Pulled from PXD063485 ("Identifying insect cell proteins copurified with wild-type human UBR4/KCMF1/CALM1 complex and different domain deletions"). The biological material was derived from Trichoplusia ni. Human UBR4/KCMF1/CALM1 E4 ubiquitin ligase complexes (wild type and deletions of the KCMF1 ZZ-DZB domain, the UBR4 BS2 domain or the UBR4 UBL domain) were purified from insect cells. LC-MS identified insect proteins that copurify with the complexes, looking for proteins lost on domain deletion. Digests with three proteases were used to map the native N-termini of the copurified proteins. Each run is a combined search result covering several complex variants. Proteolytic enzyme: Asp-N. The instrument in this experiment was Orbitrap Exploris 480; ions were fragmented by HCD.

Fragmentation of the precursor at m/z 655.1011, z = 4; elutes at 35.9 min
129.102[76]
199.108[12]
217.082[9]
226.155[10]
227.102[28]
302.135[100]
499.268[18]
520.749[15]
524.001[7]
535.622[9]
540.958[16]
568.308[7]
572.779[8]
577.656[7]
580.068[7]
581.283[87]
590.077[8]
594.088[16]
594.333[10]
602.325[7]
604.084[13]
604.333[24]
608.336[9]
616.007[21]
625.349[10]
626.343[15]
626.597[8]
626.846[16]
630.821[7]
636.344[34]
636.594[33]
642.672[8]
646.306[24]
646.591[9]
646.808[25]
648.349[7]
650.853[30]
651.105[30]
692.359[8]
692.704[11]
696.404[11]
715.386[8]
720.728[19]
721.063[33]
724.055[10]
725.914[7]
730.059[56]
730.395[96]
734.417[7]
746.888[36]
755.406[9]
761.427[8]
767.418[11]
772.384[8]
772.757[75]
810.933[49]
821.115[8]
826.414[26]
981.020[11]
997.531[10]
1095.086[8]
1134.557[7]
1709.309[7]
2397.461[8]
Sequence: DEWRPAERPVQKKPKDNLKPEG [90%]
Mods: none | Formula: C115H185N35O35 | Precursor mass error: -0.7 ppm | Intensity explained: 45% | Bonds covered: 10 of 21 | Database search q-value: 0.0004 | Source protein: Titin isoform X1 (LOC113495447, A0A7E5VNR1) | Species: Trichoplusia ni | Order not fixed by the main ion series: W3-R8, P9-K12, P14-K15, P20-G22
Fragment matches: y3 +PEG = 302.135; y7 = 772.384; y9 +PK = 997.531; y9²⁺ = 499.268; y20⁴⁺ = 594.088; y21⁴⁺ +E = 626.343; b8²⁺ = 520.749; b12²⁺ = 746.888; b13²⁺ +K = 810.933; b13³⁺ = 540.958; b15³⁺ +PK = 616.007; b16²⁺ +D = 981.020; b17³⁺ +N = 692.359; b18³⁺ +L = 730.059; b19³⁺ +K = 772.757; a2 = 217.082; internal PKDNL = 568.308; internal PKDNLK = 696.404; y21⁴⁺ 13C = 626.597; y21⁴⁺ 13C2 = 626.846; b18³⁺ 13C = 730.395